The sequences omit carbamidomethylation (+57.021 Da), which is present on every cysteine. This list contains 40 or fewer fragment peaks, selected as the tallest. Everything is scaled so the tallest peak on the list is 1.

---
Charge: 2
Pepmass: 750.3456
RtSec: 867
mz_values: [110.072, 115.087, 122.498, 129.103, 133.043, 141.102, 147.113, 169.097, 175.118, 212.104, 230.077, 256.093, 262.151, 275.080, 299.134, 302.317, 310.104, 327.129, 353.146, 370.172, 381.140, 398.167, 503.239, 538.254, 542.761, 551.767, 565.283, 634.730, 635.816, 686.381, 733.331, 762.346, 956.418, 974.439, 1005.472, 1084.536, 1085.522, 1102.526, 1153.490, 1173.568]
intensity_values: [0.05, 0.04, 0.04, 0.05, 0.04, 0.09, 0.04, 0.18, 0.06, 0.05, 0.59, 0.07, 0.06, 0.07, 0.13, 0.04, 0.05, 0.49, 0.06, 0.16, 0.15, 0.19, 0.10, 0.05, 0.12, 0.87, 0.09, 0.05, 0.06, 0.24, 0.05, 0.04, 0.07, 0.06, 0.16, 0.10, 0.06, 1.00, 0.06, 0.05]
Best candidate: DNPAPPEVDSHGHK 0.90
Modifications: none; Chemical formula: C63H94N20O23; Intensity explained: 80%; Cleavages seen: 6 of 13
Explained peaks: 147.113 = y1 | 565.283 = y5 | 1005.472 = y9 | 503.239 = y9^2+ | 1102.526 = y10 | 551.767 = y10^2+ | 1173.568 = y11 | 635.816 = y12^2+ | 230.077 = b2 | 327.129 = b3 | 398.167 = b4 | 129.103 = y1-18 | 762.346 = y7-17 | 542.761 = y10-18^2+ | 310.104 = b3-17 | 381.140 = b4-17 | 299.134 = a3 | 370.172 = a4 | 141.102 = int PA-28 | 169.097 = int PA | 212.104 = int NP | 538.254 = int PPEVD | 110.072 = H immonium

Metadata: The sample comes from Giardia duodenalis assemblage B. Experimental condition: strain: WBC6; material: trophozoites; genotype: wild type (untransfected); medium: modified TYI-S-33. Protease: trypsin. How were the spectra acquired? On Q Exactive HF, using HCD.